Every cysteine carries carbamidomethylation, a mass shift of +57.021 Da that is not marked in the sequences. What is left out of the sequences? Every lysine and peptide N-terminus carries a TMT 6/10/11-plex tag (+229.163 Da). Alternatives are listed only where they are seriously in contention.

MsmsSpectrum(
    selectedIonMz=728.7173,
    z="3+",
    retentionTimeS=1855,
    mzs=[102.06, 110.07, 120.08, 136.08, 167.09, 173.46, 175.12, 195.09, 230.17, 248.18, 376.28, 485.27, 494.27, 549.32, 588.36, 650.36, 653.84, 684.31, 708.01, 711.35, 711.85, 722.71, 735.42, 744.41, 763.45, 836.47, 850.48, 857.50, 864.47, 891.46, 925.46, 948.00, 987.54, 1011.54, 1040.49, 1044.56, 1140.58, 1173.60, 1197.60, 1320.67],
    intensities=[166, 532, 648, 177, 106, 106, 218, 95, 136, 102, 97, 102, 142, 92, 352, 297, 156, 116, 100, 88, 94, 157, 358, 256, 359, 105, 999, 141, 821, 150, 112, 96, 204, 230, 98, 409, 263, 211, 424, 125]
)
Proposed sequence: TLGSFEFEGHSLTQFVR
How sure: 99%
Mods: only the fixed ones
Formula: C97[13C]4H151N24[15N]O29
Monoisotopic mass: 2183.1214 Da
Explained intensity: 82%
Bonds covered: 11 of 16
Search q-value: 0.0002
Species: Homo sapiens
Peak assignments:
- 102.06: imm(E)
- 110.07: imm(H)
- 120.08: imm(F)
- 167.09: int(GH-CO)
- 175.12: y1
- 195.09: int(GH)
- 230.17: whole tag
- 485.27: y8-H2O++
- 494.27: y8++
- 549.32: y4
- 588.36: b4
- 650.36: y5
- 711.35: b11++
- 711.85: b11++ isotope
- 722.71: precursor-H2O+++
- 735.42: b5
- 763.45: y6
- 836.47: a6
- 850.48: y7
- 864.47: b6
- 987.54: y8
- 1011.54: b7
- 1044.56: y9
- 1140.58: b8
- 1173.60: y10
- 1197.60: b9
- 1320.67: y11

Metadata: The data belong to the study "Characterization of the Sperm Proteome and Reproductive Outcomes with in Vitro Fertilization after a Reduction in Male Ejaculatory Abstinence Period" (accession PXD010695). The sample was prepared from Homo sapiens. Experimental condition: material: sperm from semen; clinical group: normal. Enzyme: trypsin. The peptide ions were fragmented by HCD; the mass spectrometer was Orbitrap Fusion.